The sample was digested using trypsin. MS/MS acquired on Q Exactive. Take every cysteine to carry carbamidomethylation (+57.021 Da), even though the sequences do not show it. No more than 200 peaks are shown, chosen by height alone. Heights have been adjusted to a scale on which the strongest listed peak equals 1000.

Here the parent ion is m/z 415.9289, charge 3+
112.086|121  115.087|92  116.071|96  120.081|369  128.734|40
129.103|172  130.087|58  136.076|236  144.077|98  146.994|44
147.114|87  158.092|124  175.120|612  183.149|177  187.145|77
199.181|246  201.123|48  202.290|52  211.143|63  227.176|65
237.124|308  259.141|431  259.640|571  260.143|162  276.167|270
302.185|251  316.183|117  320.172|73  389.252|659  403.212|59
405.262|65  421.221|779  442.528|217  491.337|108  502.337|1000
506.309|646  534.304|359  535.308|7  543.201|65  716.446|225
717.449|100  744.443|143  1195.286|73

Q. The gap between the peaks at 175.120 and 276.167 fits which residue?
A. Between the peaks lies a gap of 101.047, matching threonine (T), for which the residue mass is 101.048.

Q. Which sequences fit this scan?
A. TYRIPILITR
Conf.: near certain
Alternatives: n/a

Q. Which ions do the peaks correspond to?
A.
- 175.120: y(1)
- 276.167: y(2)
- 389.252: y(3)
- 502.337: y(4)
- 491.337: y(8)++
- 421.221: b(3)
- 534.304: b(4)
- 316.183: b(5)++
- 744.443: b(6)
- 158.092: y(1)-NH3
- 259.141: y(2)-NH3
- 403.212: b(3)-H2O
- 237.124: a(2)
- 506.309: a(4)
- 716.446: a(6)
- 183.149: int IP-CO
- 199.181: int IL-CO
- 211.143: int IP
- 227.176: int IL
- 320.172: int YR
- 112.086: imm R-NH3
- 136.076: imm Y
- 260.143: y(2)-NH3 isotope
- 535.308: b(4) isotope
- 717.449: a(6) isotope

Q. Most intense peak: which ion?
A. m/z 502.337 = y(4); the last 4 residues (LITR), charge 1+.